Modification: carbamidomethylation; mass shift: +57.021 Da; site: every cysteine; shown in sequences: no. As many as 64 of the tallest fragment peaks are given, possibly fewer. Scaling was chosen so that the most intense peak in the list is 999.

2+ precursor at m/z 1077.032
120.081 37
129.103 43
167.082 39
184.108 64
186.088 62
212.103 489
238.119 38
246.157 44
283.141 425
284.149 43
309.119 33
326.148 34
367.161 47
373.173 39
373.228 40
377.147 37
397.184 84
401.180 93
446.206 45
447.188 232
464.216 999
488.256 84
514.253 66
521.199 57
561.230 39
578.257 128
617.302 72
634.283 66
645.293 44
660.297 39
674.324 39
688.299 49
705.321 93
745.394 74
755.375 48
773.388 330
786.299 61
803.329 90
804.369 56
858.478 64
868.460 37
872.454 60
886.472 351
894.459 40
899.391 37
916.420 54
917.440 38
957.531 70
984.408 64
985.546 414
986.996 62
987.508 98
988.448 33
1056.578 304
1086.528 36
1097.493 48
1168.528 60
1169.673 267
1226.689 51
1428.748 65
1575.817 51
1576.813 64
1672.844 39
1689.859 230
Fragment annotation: 367.16 -> y3 +NAY, 464.22 -> y4 +P, 578.26 -> y5 +N, 984.41 -> y9, 1097.49 -> y10 +L, 1168.53 -> y11 +A, 373.23 -> b3 +KML, 488.26 -> b4 +D, 617.30 -> b5 +E, 674.32 -> b6 +G, 773.39 -> b7 +V, 886.47 -> b8 +I, 985.55 -> b9 +V, 1056.58 -> b10 +A, 1169.67 -> b11 +L, 1226.69 -> b12 +G, 1428.75 -> b14 +SD, 1575.82 -> b15 +F, 1689.86 -> b16 +N, 446.21 -> y4-H2O, 447.19 -> y4-NH3, 561.23 -> y5-NH3, 755.38 -> b7-H2O, 868.46 -> b8-H2O, 1672.84 -> b16-NH3, 745.39 -> a7, 858.48 -> a8, 184.11 -> int(NP-CO), 186.09 -> int(NA), 212.10 -> int(NP), 283.14 -> int(PNA), 326.15 -> int(NPN), 373.17 -> int(LGSD), 377.15 -> int(DFN), 397.18 -> int(NPNA), 120.08 -> Imm-F, 1576.81 -> b15 isotope
Plausible peptides:
  KMLDEGVIVALGSDFNPNAY - very high, 99%
Modifications: none | Elemental formula: C96H149N23O31S | Cleavages seen: 14 of 19 | Protein's organism: Homo sapiens | Order not shown by the fragments: K1-L3, S13-D14, N18-Y20

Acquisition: The origin of the sample is Homo sapiens. Peptides were fragmented with HCD.